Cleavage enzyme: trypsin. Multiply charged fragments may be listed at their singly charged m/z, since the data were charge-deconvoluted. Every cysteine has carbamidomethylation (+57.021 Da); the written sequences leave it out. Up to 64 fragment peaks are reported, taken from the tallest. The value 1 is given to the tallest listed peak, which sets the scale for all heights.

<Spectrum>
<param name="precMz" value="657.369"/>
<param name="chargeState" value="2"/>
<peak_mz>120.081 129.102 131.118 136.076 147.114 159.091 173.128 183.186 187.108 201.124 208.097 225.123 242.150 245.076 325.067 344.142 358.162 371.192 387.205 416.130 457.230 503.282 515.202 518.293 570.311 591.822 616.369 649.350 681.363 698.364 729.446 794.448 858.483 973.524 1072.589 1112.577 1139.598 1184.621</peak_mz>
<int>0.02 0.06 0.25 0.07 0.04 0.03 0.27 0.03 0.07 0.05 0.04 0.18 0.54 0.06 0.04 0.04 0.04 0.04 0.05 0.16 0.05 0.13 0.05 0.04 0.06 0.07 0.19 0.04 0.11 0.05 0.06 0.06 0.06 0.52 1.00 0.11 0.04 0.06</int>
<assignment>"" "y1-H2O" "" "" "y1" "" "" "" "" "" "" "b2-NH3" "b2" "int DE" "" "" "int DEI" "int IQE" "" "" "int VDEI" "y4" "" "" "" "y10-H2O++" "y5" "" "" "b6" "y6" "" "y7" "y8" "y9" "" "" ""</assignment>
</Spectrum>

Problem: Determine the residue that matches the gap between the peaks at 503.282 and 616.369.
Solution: Subtraction gives 113.087, which matches the residue mass of leucine or isoleucine (L/I) (113.084).

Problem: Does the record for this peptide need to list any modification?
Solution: None to report.

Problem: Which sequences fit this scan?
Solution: LQVDEIIQEVK, confident, 99%

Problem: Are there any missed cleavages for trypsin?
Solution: Zero missed sites.

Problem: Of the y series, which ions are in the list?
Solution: y1, y4, y5, y6, y7, y8 and y9.

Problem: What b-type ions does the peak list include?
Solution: b2 and b6.